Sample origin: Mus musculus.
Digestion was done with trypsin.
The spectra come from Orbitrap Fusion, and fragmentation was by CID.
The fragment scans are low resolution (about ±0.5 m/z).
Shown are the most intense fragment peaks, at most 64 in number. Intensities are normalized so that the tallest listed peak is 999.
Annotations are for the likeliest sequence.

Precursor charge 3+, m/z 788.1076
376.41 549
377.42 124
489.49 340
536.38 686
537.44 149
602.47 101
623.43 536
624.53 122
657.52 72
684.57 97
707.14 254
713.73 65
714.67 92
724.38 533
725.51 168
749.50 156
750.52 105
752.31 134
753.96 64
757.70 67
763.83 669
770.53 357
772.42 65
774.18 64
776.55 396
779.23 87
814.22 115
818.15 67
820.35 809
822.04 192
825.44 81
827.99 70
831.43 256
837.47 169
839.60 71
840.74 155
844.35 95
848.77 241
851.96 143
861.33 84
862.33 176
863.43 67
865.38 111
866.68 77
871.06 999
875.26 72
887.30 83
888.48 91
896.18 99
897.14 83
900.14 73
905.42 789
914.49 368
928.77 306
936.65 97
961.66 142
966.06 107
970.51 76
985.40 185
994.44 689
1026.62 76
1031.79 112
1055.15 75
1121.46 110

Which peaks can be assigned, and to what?
376.41 -> y1 +K[TMT6plex] | 536.38 -> y2 +C[Carbamidomethyl] | 623.43 -> y3 +S | 724.38 -> y4 +T | 837.47 -> y5 +L | 936.65 -> y6 +V | 684.57 -> b6 | 657.52 -> b11^2 | 763.83 -> b13^2 +IV | 820.35 -> b14^2 +L | 914.49 -> b16^2 +TS | 994.44 -> b17^2 +C[Carbamidomethyl] | 377.42 -> y1 13C | 537.44 -> y2 13C | 624.53 -> y3 13C | 725.51 -> y4 13C

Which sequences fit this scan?
SQEILIPTHFFIVLTSC[Carbamidomethyl]K[TMT6plex] (confident)